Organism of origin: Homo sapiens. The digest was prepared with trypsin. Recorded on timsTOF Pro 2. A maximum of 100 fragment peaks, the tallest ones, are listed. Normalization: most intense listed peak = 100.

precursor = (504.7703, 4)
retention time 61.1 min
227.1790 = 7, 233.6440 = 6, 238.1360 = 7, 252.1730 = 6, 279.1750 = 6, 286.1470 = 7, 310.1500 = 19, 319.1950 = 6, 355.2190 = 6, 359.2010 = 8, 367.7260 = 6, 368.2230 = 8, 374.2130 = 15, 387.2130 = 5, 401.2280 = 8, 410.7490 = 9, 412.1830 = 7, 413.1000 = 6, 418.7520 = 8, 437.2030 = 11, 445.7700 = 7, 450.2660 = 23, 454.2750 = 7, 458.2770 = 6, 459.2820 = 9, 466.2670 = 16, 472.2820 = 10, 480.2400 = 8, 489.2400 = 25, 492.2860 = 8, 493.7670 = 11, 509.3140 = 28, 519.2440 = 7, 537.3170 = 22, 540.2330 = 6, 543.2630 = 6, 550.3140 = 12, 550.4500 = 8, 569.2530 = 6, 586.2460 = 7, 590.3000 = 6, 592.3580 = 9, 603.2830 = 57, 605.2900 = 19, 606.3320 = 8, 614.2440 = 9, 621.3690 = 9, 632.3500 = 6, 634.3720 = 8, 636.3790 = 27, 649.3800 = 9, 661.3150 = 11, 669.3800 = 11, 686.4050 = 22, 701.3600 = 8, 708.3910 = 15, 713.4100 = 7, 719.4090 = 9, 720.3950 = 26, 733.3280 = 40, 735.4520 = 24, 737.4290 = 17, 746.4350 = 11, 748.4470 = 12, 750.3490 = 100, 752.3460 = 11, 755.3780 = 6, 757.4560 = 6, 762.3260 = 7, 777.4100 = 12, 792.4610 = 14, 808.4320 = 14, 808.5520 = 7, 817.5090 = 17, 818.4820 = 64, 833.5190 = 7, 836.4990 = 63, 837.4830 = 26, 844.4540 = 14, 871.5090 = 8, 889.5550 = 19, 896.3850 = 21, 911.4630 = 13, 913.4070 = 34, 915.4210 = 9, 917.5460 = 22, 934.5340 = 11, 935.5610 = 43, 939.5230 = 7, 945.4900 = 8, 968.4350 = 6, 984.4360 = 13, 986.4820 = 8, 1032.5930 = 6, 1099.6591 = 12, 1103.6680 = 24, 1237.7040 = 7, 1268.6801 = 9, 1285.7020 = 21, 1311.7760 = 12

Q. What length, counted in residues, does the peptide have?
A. 18 amino acid residues.

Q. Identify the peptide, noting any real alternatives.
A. KVTHAVVTVPAYFNDAQR
Match confidence: 99%
Other candidates: n/a

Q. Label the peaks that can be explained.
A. 374.21 -> y3; 489.24 -> y4; 603.28 -> y5; 750.35 -> y6; 913.41 -> y7; 984.44 -> y8; 233.64 -> b4^2; 537.32 -> b5; 636.38 -> b6; 735.45 -> b7; 368.22 -> b7^2; 836.50 -> b8; 418.75 -> b8^2; 935.56 -> b9; 1103.67 -> b11; 286.15 -> y2-17; 733.33 -> y6-17; 896.39 -> y7-17; 818.48 -> b8-18; 917.55 -> b9-18; 459.28 -> b9-18^2; 509.31 -> a5; 310.15 -> THA internal

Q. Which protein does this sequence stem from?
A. Endoplasmic reticulum chaperone BiP (HSPA5, P11021), residues 164 to 181.